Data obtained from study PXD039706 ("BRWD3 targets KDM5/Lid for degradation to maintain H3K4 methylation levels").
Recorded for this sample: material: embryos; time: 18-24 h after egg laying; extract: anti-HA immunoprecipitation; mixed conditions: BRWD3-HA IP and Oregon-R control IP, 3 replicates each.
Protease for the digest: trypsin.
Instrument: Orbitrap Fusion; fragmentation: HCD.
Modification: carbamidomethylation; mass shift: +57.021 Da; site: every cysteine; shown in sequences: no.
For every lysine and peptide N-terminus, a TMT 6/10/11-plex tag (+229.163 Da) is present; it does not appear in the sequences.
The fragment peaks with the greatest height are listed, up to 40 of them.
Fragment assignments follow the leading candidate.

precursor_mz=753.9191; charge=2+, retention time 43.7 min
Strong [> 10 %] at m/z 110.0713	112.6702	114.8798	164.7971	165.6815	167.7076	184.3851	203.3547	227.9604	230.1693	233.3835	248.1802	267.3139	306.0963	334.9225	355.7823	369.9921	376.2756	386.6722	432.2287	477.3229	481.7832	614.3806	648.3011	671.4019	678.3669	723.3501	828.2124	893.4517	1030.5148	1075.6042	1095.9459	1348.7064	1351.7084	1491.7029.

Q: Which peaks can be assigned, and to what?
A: 376.2756 y1+ +K, 477.3229 y2+ +T, 614.3806 y3+ +H, 671.4019 y4+ +G, 1075.6042 y7+ +YQL, 432.2287 b2+ +SD, 723.3501 b4+ +YQ, 893.4517 b6+ +LG, 1030.5148 b7+ +H, 110.0713 imm H, 230.1693 intact tag

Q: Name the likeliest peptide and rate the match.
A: SDYQLGHTK (high, 99%)

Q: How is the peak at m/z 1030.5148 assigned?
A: For m/z 1030.5148, the assignment is b7+: the first 7 residues (SDYQLGH), charge 1+.

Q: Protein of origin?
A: Myosin-VIIa (ck, Q9V3Z6), residues 709 to 717.